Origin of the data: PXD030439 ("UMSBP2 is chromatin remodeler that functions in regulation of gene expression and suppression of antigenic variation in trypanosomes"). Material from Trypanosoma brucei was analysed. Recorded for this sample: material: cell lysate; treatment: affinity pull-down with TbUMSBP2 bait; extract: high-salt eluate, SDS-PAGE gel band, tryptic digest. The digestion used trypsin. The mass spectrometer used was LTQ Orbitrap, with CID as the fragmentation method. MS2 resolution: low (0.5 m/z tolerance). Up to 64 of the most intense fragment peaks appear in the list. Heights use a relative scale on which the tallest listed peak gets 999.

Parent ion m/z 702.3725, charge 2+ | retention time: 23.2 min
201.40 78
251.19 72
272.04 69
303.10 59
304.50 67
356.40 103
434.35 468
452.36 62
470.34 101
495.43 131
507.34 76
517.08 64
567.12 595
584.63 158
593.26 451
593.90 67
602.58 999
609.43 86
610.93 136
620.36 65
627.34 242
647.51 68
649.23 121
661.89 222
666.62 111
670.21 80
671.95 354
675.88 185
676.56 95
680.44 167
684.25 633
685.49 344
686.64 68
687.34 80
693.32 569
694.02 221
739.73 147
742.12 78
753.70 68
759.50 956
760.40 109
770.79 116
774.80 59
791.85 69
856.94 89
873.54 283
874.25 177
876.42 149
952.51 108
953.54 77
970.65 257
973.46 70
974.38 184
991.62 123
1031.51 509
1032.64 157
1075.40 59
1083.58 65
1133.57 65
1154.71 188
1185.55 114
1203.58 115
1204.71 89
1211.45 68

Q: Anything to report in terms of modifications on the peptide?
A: No.

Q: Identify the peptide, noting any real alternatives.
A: SIATGTNPIDMKR, 0.99

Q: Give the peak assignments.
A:
m/z 201.40: b(2)
m/z 272.04: b(3)
m/z 303.10: y(2)
m/z 434.35: y(3)
m/z 507.34: y(9)-H2O++
m/z 567.12: y(10)++
m/z 602.58: y(11)++
m/z 627.34: b(7)-H2O
m/z 693.32: parent-H2O++
m/z 759.50: y(6)
m/z 760.40: y(6) iso1
m/z 873.54: y(7)
m/z 952.51: b(10)-H2O
m/z 970.65: b(10)
m/z 974.38: y(8)
m/z 1031.51: y(9)
m/z 1032.64: y(9) iso1
m/z 1083.58: b(11)-H2O
m/z 1203.58: y(11)
m/z 1204.71: y(11) iso1

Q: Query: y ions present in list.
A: y2, y3, y6, y7, y8, y9, y10 and y11.